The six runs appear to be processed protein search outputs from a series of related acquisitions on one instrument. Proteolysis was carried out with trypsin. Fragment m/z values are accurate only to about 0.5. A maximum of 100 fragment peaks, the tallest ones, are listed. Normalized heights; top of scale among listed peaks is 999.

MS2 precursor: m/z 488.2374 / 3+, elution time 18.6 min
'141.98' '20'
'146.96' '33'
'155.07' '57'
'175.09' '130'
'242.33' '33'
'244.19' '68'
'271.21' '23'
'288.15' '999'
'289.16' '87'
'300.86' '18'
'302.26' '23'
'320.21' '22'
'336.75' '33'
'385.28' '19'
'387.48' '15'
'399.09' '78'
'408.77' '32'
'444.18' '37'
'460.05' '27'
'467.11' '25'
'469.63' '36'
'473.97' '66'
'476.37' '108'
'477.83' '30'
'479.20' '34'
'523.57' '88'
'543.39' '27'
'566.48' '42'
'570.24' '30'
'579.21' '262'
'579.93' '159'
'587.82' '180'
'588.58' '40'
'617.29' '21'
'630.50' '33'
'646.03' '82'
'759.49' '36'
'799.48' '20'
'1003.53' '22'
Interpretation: TWSRGGNQQC(+57.02)LR
Reliability: medium, 65%
Fragment annotation:
175.09  y1
271.21  y2-NH3
288.15  y2 or b2
444.18  b8++
570.24  b5-H2O
579.21  b10-H2O++ or y10-H2O++
759.49  b7